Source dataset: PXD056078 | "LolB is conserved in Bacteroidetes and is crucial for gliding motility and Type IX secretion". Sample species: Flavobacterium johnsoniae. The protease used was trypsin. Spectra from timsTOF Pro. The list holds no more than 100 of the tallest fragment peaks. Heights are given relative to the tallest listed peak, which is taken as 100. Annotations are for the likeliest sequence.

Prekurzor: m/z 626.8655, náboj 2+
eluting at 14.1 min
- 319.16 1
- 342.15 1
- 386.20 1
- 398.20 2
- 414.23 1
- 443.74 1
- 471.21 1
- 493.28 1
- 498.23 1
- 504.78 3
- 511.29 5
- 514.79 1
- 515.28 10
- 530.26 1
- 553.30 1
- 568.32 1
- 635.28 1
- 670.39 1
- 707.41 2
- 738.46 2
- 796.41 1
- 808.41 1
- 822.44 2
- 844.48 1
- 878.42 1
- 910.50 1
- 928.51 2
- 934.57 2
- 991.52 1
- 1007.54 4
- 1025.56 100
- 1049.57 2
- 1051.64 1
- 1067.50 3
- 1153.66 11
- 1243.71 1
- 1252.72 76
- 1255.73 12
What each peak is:
y3 319.16
y5 515.28
y9 928.51
y10 1025.56
y11 1153.66
b7 738.46
b9 934.57
y9-H2O 910.50
y10-H2O 1007.54
y10-NH3++ 504.78
y11-H2O++ 568.32
internal KPGD 398.20
internal PGDKI 511.29
Peptide: VKPGDKIPVDGK
Match probability: 90%
Mods: none; Elemental formula: C56H97N15O17; Calculated mass: 1251.7187 Da; Share of listed intensity explained: 55%; Cleavages seen: 5 of 11; Protein: Heavy metal translocating P-type ATPase (Fjoh_3074, A5FFC0); Protein positions: 360-371; Organism: Flavobacterium johnsoniae; Precursor neutral mass: 1251.716 Da